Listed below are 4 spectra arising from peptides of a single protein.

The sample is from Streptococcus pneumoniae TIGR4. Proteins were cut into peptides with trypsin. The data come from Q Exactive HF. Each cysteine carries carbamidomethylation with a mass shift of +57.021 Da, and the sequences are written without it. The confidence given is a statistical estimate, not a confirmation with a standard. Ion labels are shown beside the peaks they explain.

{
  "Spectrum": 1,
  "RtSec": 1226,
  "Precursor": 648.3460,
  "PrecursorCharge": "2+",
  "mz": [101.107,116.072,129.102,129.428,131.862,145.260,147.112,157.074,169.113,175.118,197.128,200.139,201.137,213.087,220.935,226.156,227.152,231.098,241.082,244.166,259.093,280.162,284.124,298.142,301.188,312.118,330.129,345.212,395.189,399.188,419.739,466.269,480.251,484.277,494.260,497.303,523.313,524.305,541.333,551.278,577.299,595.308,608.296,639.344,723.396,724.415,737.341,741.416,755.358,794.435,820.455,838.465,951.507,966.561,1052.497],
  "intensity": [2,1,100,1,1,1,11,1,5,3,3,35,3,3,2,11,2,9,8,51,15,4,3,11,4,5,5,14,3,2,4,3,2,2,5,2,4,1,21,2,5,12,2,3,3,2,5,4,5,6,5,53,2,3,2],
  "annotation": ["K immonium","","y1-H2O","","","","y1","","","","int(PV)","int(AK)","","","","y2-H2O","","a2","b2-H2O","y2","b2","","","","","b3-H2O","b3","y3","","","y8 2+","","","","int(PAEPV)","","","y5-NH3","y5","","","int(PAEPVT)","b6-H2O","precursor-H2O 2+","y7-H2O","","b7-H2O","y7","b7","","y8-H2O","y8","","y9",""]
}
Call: EEAKPAEPVTPK
Est. probability: 0.99

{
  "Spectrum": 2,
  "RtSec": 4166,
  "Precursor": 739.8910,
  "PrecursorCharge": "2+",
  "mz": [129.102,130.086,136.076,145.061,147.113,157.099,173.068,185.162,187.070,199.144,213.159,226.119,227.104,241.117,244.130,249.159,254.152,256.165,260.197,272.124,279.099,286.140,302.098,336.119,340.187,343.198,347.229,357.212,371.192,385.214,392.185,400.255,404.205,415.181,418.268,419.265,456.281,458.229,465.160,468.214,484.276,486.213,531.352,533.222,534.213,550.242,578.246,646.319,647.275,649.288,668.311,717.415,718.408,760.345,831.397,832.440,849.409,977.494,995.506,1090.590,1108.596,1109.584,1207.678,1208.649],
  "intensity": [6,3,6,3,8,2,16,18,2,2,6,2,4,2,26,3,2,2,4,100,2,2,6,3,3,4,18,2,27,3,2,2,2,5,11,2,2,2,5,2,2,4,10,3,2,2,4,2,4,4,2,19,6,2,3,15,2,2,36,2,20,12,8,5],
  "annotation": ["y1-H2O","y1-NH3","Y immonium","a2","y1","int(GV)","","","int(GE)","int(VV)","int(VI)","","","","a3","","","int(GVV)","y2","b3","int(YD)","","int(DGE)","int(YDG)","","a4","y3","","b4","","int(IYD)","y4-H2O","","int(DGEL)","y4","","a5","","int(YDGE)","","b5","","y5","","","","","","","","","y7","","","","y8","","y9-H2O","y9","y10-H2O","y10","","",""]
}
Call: DGVVIYDGELASLK
Est. probability: 0.99

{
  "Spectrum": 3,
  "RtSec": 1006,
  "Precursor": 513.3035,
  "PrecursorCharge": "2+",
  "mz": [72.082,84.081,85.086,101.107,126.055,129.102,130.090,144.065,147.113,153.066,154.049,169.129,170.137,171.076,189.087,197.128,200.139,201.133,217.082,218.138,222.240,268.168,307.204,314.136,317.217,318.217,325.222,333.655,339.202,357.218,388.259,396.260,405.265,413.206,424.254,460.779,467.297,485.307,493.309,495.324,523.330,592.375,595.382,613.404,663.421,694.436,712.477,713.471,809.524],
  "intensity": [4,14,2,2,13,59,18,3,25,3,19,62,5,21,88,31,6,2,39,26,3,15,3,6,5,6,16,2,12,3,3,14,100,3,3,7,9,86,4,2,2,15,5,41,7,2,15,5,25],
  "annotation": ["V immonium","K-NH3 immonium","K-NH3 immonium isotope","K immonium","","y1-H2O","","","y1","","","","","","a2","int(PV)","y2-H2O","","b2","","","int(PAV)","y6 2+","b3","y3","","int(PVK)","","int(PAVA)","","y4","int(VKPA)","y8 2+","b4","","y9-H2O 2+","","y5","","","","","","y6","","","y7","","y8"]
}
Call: SEPVKPAVAK
Est. probability: 0.99

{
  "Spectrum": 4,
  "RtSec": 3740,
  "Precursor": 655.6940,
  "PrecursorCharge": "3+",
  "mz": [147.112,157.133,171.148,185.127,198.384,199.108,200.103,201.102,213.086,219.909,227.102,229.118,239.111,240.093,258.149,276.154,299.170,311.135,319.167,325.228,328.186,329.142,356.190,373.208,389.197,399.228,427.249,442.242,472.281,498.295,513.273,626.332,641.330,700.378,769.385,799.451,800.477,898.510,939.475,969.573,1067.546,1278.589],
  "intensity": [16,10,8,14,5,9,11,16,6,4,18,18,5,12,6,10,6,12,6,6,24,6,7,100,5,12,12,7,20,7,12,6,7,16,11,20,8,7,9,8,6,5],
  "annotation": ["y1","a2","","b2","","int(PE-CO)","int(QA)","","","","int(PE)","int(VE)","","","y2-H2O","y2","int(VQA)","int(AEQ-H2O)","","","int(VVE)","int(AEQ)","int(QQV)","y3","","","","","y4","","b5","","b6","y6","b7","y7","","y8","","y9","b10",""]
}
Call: LAEQAQQVQAVVEVVPEK
Est. probability: 0.99

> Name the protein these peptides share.
Translation initiation factor IF-2 (infB, Q97S57).

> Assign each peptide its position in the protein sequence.
SEPVKPAVAK (104-113), EEAKPAEPVTPK (114-125), LAEQAQQVQAVVEVVPEK (276-293), DGVVIYDGELASLK (904-917).

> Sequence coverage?
Covered: 54 of 958 residues = 6%.